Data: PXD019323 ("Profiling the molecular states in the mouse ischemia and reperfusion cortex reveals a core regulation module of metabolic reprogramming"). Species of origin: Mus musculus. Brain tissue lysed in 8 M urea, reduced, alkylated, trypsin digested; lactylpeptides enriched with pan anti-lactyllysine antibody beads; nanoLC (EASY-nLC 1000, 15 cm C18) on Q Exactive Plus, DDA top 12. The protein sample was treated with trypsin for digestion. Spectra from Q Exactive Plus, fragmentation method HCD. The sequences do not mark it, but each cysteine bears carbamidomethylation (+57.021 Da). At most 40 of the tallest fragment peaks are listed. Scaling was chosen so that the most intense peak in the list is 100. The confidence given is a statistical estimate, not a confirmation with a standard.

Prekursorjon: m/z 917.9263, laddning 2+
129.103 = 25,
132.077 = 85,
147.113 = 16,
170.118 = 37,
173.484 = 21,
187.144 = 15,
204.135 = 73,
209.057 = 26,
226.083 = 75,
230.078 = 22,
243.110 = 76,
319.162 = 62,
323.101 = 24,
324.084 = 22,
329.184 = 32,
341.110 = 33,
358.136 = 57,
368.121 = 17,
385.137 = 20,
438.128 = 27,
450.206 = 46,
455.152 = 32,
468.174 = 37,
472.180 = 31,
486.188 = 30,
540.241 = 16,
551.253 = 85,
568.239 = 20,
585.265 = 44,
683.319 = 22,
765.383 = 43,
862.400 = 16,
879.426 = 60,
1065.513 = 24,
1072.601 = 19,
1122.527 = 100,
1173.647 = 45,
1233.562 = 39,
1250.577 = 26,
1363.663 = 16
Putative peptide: NQDNLQGWNK[hydroxyisobutyryl]TMDGK
Estimated confidence: highly likely
Alternatives: none
PTMs: hydroxyisobutyrylation on K10
Formula: C76H119N23O28S
Precursor mass error: +3.5 ppm
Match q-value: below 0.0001
Protein: UMP-CMP kinase (Cmpk1, Q9DBP5)
Position in protein: 97-111
Species: Mus musculus
Neutral mass: 1833.838 Da
Peak identities:
129.103 y1-H2O
147.113 y1
204.135 y2
226.083 b2-NH3
230.078 DN internal
243.110 b2
319.162 y3
329.184 NK[hydroxyisobutyryl] internal
341.110 b3-NH3
358.136 b3
450.206 y4
455.152 b4-NH3
472.180 b4
551.253 y5
568.239 b5-NH3
585.265 b5
765.383 y6
862.400 y7-NH3
879.426 y7
1065.513 y8
1122.527 y9
1233.562 y10-NH3
1250.577 y10
1363.663 y11